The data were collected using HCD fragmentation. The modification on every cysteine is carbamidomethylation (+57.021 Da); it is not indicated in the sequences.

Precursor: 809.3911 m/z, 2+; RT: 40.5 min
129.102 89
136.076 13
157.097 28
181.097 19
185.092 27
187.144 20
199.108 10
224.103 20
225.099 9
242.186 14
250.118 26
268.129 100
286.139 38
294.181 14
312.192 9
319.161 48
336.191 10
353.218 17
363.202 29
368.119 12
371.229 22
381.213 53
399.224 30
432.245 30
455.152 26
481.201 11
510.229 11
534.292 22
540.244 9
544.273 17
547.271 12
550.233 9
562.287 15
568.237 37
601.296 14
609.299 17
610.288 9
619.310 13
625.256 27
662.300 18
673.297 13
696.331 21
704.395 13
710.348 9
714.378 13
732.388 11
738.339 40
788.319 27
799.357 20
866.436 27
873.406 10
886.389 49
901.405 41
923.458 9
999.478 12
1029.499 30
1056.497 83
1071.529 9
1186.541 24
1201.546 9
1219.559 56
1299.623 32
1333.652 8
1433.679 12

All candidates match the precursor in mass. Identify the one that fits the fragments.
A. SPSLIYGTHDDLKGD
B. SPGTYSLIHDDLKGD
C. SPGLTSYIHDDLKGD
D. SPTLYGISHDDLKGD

Answer: D

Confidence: near certain
Peak labels:
319.16,y3
432.25,y4
547.27,y5
662.30,y6
799.36,y7
886.39,y8
999.48,y9
1056.50,y10
1219.56,y11
610.29,y11(2+)
1433.68,y13
185.09,b2
286.14,b3
399.22,b4
562.29,b5
619.31,b6
732.39,b7
1186.54,b11
1299.62,b12
1201.55,y11-18
268.13,b3-18
381.21,b4-18
544.27,b5-18
601.30,b6-18
714.38,b7-18
157.10,a2
371.23,a4
534.29,a5
704.40,a7
181.10,int. PT-18
199.11,int. PT
225.10,int. SH
242.19,int. LK
294.18,int. PTL-18
312.19,int. PTL
368.12,int. HDD
455.15,int. SHDD
481.20,int. HDDL
136.08,imm. Y